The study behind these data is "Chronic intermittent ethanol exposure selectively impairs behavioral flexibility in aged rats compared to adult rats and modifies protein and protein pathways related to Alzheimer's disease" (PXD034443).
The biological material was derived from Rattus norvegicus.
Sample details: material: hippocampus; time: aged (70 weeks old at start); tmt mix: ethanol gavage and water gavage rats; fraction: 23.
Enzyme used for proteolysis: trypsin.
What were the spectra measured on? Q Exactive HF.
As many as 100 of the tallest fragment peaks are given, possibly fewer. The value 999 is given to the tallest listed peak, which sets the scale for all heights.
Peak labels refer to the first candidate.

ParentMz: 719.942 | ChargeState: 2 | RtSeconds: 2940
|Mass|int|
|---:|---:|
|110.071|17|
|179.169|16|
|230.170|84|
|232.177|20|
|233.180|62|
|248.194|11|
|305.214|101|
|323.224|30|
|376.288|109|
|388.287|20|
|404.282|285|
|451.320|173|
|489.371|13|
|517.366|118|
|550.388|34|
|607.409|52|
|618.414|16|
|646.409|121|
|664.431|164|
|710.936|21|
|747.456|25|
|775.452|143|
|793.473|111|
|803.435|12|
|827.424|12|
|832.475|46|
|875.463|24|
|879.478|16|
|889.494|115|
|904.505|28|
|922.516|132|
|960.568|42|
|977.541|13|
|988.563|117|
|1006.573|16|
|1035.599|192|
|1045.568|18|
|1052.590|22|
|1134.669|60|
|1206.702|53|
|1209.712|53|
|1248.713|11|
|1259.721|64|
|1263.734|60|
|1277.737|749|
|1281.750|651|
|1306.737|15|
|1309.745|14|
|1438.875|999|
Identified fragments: 451.320 y1, 550.388 y2, 607.409 y3, 664.431 y4, 793.473 y5, 922.516 y6, 1035.599 y7, 404.282 b1, 517.366 b2, 646.409 b3, 775.452 b4, 832.475 b5, 889.494 b6, 988.563 b7, 904.505 y6-18, 376.288 a1, 489.371 a2, 618.414 a3, 747.456 a4, 960.568 a7, 710.936 parent-18^2, 1438.875 parent, 305.214 cleaved tag
Top candidate: (+304.21)-VIEEGGVK(+304.21) (0.99)
Modifications: a TMTpro tag on the N-terminus and a TMTpro tag on K8 | Theoretical neutral mass: 1437.8688 Da | Bonds covered: 7 of 7 | Neutral mass: 1437.869 Da | Peptide ends: one end was not made by the enzyme | Residues whose order the peaks leave open: none